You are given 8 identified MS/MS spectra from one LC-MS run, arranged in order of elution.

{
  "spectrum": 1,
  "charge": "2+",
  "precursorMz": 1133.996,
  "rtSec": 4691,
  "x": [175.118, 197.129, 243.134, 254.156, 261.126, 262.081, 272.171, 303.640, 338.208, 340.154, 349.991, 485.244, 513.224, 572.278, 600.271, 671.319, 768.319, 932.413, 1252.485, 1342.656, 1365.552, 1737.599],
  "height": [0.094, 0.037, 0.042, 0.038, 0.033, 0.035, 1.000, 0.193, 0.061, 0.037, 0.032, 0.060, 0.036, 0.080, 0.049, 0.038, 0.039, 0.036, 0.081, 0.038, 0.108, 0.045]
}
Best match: ELLM(+15.99)NADVIC(+57.02)C(+57.02)TC(+57.02)VGAGDPR
Confidence: 0.90
Molecular formula: C90H151N27O33S4
Monoisotopic mass: 2265.9850 Da
Observed mass: 2265.977 Da
Marked peaks:
175.118 → y1
243.134 → b2
261.126 → internal-LM(+15.99)
272.171 → y2
338.208 → b3-H2O
485.244 → b4-H2O
572.278 → y6
600.271 → b5-NH3
1252.485 → y11

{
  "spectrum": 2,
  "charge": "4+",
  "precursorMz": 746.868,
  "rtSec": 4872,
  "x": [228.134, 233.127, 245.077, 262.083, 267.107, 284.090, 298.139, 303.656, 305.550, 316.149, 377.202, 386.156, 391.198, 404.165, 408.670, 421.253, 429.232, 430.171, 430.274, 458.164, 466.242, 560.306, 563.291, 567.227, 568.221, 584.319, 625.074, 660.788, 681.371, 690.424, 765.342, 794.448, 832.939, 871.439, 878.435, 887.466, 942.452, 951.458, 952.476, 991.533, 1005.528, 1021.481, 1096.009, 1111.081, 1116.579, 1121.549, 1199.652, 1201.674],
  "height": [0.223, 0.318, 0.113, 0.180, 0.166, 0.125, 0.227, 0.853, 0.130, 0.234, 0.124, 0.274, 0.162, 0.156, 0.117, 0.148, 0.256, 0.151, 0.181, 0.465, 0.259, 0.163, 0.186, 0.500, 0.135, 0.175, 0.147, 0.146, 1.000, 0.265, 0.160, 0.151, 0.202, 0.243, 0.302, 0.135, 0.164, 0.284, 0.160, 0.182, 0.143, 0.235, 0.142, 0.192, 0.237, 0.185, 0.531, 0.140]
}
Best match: HEHYPTPSGWQPPRDPPPNLPYFVR
Confidence: 0.90
Molecular formula: C140H194N38O36
Monoisotopic mass: 2983.4518 Da
Observed mass: 2983.443 Da
Marked peaks:
267.107 → b2
386.156 → b3-H2O
404.165 → b3
421.253 → y3
430.171 → internal-EHY
466.242 → internal-PPRD
563.291 → internal-PPRDP
567.227 → b4
584.319 → y4
660.788 → b11^2
681.371 → y5
765.342 → b6
794.448 → y6
832.939 → y14^2
1096.009 → b19^2
1199.652 → y10

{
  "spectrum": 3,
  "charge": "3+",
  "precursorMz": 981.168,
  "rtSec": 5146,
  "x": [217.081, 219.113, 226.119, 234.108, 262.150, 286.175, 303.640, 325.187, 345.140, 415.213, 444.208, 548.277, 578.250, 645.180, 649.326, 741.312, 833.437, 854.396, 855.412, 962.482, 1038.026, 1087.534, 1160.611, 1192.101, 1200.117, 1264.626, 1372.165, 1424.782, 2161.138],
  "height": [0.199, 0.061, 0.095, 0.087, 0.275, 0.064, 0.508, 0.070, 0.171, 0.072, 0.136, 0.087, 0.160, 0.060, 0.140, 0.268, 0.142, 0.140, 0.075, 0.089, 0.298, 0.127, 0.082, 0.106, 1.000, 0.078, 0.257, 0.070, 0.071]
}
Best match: VVSEQPQVGTLEERNDVVEALTGSAASR
Confidence: 0.90
Molecular formula: C122H205N37O47
Monoisotopic mass: 2940.4789 Da
Observed mass: 2940.482 Da
Marked peaks:
217.081 → internal-SE
226.119 → internal-QP
262.150 → y2
286.175 → b3
325.187 → internal-PQV
345.140 → internal-SEQ
415.213 → b4
444.208 → internal-VSEQ
548.277 → y6
649.326 → y7
833.437 → y9
962.482 → y10
1038.026 → y20^2
1160.611 → y12
1200.117 → y23^2
1372.165 → y26^2

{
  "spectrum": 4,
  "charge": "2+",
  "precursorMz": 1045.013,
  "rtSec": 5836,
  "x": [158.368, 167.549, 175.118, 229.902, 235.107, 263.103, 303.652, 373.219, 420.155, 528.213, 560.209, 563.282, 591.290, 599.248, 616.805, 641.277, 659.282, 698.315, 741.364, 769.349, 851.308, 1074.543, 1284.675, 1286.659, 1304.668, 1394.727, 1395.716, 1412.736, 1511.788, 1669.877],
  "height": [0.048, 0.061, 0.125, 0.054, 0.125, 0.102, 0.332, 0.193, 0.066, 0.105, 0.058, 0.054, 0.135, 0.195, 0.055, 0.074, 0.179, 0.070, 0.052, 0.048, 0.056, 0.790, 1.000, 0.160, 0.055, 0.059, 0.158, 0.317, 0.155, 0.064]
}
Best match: GSQM(+15.99)GTVQPIPC(+57.02)LLSMPTR
Confidence: 0.90
Molecular formula: C87H149N25O28S3
Monoisotopic mass: 2088.0166 Da
Observed mass: 2088.011 Da
Marked peaks:
175.118 → y1
373.219 → y3
420.155 → b4
560.209 → b6-H2O
591.290 → y5
659.282 → b7-H2O
1074.543 → y9
1284.675 → y11
1394.727 → y12-H2O
1395.716 → y12-NH3
1412.736 → y12
1669.877 → y15

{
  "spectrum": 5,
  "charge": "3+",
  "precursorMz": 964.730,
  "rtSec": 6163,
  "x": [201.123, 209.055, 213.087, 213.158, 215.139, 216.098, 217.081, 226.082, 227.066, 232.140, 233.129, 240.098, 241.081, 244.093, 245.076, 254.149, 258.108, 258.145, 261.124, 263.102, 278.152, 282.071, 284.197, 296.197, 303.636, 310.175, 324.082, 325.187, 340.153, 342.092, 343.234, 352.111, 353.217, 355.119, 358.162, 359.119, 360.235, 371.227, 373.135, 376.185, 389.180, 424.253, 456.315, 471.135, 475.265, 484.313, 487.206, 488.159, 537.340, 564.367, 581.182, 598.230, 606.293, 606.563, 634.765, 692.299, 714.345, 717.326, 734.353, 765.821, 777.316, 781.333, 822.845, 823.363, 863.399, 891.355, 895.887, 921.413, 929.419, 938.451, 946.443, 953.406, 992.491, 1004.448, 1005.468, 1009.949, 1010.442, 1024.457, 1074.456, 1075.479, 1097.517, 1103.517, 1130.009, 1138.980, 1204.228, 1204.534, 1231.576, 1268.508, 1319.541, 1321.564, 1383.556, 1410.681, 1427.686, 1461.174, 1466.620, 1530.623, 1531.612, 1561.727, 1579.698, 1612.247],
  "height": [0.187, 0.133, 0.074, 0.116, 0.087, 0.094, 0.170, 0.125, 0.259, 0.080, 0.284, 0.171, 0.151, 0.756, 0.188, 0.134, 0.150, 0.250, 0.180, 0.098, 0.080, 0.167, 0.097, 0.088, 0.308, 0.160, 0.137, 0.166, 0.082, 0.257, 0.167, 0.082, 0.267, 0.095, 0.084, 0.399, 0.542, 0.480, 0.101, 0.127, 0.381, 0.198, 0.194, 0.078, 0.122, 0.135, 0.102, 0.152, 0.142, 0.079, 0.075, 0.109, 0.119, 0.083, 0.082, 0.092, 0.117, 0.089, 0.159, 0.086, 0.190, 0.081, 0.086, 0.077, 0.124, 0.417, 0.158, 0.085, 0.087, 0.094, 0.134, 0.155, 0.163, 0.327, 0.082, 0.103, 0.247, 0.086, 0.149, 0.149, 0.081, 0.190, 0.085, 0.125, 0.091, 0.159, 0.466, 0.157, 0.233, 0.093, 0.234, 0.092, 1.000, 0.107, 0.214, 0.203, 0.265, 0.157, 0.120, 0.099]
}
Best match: DQDEQEELDFLFDEEM(+15.99)EQMDGRK
Confidence: 0.99
Molecular formula: C119H178N30O50S2
Monoisotopic mass: 2891.1749 Da
Observed mass: 2891.168 Da
Marked peaks:
216.098 → a2
226.082 → b2-H2O
227.066 → b2-NH3
244.093 → b2
342.092 → b3-NH3
358.162 → internal-ELD
359.119 → b3
360.235 → y3
373.135 → internal-QDE
376.185 → internal-LDF
471.135 → b4-NH3
475.265 → y4
487.206 → internal-EELD
488.159 → b4
606.293 → y5
634.765 → y10^2
717.326 → y6-NH3
734.353 → y6
765.821 → y12^2
863.399 → y7
895.887 → y14^2
946.443 → y8-CH4SO
953.406 → y15^2
1009.949 → y16^2
1010.442 → y8
1074.456 → y17^2
1075.479 → y9-CH4SO
1138.980 → y18^2
1268.508 → y10
1383.556 → y11
1466.620 → y12-CH4SO
1530.623 → y12
1579.698 → y13-CH4SO

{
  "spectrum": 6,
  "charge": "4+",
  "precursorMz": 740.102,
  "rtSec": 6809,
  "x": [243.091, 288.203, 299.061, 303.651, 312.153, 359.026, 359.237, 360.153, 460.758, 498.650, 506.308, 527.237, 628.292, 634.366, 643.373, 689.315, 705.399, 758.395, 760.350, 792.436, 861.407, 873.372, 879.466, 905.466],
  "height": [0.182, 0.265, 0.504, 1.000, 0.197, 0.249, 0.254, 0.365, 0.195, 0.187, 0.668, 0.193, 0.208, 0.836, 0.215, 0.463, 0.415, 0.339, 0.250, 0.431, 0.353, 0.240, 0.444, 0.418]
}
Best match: DPFDTLATMTDQQREDITSSAQFALR
Confidence: 0.90
Molecular formula: C125H197N35O46S
Monoisotopic mass: 2956.3873 Da
Observed mass: 2956.379 Da
Marked peaks:
288.203 → y2
359.237 → y3
360.153 → b3
506.308 → y4
634.366 → y5
689.315 → b6
705.399 → y6
760.350 → b7
792.436 → y7
861.407 → b8
879.466 → y8

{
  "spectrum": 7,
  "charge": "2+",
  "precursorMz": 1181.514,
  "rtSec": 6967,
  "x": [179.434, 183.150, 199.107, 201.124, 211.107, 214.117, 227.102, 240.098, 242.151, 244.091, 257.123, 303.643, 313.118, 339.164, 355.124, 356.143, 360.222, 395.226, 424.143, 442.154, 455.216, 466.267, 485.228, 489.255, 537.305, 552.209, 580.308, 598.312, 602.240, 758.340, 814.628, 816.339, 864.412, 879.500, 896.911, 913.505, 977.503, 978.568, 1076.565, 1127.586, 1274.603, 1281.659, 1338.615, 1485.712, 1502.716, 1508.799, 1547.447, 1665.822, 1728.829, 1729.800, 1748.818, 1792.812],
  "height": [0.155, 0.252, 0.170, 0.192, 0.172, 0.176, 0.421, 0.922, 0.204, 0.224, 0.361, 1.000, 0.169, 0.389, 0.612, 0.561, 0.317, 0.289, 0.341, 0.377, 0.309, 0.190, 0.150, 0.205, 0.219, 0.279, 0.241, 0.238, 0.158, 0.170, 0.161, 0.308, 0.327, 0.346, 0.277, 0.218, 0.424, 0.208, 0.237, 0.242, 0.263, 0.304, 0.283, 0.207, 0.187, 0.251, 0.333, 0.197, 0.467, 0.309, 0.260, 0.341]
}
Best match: (-17.03)-QQDSQPEEVM(+15.99)DVLEM(+15.99)VENVK
Confidence: 0.90
Molecular formula: C97H156N24O40S2
Monoisotopic mass: 2361.0352 Da
Observed mass: 2361.013 Da
Marked peaks:
240.098 → b2
355.124 → b3
356.143 → internal-PEE
360.222 → y3
424.143 → b4-H2O
442.154 → b4
552.209 → b5-H2O
864.412 → y7
896.911 → y15^2
977.503 → y8
1076.565 → y9
1127.586 → y10-CH4SO
1338.615 → y11
1728.829 → y15-CH4SO
1792.812 → y15

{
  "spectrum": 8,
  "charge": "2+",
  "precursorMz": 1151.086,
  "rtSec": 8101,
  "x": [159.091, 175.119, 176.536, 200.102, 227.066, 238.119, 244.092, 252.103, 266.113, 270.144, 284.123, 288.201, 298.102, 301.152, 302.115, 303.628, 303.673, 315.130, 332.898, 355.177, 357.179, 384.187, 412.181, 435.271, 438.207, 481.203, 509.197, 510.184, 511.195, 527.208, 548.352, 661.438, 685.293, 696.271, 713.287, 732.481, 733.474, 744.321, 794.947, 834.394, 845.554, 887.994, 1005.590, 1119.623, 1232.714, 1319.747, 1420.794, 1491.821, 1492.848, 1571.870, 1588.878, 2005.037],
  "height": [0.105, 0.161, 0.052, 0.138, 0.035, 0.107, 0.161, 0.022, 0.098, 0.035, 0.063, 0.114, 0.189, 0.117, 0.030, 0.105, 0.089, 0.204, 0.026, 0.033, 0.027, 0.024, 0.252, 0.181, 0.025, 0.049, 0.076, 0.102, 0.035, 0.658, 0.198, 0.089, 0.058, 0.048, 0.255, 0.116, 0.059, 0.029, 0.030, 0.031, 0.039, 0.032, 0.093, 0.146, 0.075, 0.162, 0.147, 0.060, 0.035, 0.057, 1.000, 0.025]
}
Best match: (-17.03)-QTAQDWPATSLNC(+57.02)IAILFLR
Confidence: 0.99
Molecular formula: C104H161N27O30S
Monoisotopic mass: 2300.1623 Da
Observed mass: 2300.157 Da
Marked peaks:
159.091 → imm(W)
175.119 → y1
200.102 → internal-AQ
244.092 → internal-QD
266.113 → b3-H2O
270.144 → internal-PAT
284.123 → b3
288.201 → y2
301.152 → internal-TAQ
302.115 → internal-DW
315.130 → internal-AQD
355.177 → internal-WPA
384.187 → a4
412.181 → b4
435.271 → y3
509.197 → b5-H2O
510.184 → b5-NH3
527.208 → b5
548.352 → y4
661.438 → y5
685.293 → a6
713.287 → b6
732.481 → y6
794.947 → y14^2
845.554 → y7
887.994 → y15^2
1005.590 → y8
1119.623 → y9
1232.714 → y10
1319.747 → y11
1420.794 → y12
1491.821 → y13
1571.870 → y14-NH3
1588.878 → y14

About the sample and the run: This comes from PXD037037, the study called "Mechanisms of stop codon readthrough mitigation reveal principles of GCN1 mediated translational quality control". Organisms in this study: Caenorhabditis elegans and Homo sapiens. Proteins were digested with trypsin. Precursors were fragmented using HCD; instrument: Q Exactive HF.